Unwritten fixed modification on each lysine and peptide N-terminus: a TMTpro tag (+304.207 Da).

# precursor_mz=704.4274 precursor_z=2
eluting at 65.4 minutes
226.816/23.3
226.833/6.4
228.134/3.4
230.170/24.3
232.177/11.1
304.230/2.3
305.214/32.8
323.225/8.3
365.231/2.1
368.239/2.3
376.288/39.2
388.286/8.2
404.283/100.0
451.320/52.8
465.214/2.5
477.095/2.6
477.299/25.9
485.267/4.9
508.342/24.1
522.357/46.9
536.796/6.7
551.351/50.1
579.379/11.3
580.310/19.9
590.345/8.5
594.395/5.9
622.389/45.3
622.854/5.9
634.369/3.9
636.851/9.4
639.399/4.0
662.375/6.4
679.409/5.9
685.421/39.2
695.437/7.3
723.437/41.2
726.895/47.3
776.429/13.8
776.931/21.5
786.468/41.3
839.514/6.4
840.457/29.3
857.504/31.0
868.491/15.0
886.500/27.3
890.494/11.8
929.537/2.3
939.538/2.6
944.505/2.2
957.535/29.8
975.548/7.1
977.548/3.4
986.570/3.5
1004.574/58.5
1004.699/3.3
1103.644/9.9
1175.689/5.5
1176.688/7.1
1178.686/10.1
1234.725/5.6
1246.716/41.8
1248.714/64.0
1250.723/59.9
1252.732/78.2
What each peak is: y1 +K (451.320); y2 +A (522.357); y3 +Y (685.421); y4 +T (786.468); y5 +A (857.504); y6 +F (1004.574); b1 +V (404.283); b2 +F (551.351); b3 +A (622.389); b4 +T (723.437); b5 +Y (886.500); b6 +A (957.535); y6-H2O (986.570); b5-H2O (868.491); a1 (376.288); a3 (594.395); a4 (695.437); a6 (929.537); tag ion (305.214)
Best candidate: VFATYAK
Assignment confidence: 99%
Monoisotopic mass: 1406.8419 Da
Matched intensity: 50%
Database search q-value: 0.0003
Observed mass: 1406.840 Da
Order not shown by the fragments: none

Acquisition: Protein digestion was performed with trypsin. Instrument: Orbitrap Fusion Lumos.